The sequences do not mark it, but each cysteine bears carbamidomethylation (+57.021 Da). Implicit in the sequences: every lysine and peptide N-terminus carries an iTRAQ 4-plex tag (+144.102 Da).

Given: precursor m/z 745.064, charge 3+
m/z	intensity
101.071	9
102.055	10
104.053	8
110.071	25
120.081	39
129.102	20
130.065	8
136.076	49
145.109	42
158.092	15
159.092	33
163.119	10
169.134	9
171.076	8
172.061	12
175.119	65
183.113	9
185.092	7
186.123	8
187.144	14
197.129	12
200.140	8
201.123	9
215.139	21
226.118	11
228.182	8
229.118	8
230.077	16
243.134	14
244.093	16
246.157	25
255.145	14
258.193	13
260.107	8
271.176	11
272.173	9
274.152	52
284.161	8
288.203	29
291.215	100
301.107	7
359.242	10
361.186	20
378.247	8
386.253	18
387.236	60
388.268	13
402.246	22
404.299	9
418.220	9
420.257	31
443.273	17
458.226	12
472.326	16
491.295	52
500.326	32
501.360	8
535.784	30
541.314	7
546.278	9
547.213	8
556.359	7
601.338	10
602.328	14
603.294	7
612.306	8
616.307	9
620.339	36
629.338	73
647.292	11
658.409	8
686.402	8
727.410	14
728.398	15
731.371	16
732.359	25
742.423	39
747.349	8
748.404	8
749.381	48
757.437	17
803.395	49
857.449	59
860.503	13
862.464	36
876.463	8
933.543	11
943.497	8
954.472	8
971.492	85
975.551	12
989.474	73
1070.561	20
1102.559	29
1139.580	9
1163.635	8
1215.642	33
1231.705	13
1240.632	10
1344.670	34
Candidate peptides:
1. LQNELDNVSTLLEEAEK (confidence 0.99)
Molecular formula: C90[13C]6H161N23[15N]2O35
Calculated mass: 2232.1729 Da
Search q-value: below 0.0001
Source protein: Myosin-10 (Myh10, Q61879)
Species: Mus musculus
Observed mass: 2232.170 Da
Ions assigned:
101.071	immonium Q
102.055	immonium E
145.109	cleaved tag
258.193	b1+
291.215	y1+
386.253	b2+
402.246	y2-H2O+
420.257	y2+
491.295	y3+
602.328	y4-H2O+
612.306	b4-NH3+
620.339	y4+
629.338	b4+
731.371	y5-H2O+
732.359	y5-NH3+
742.423	b5+
749.381	y5+
857.449	b6+
862.464	y6+
943.497	a7+
954.472	b7-NH3+
971.492	b7+
975.551	y7+
1070.561	b8+
1139.580	b9-H2O+
1163.635	y9+
1240.632	b10-H2O+

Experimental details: The sample is from Mus musculus. Conditions of this sample: material: sperm; itraq mix: Cmtm4 knockout and wild type. The digestion used trypsin. Which instrument? Q Exactive.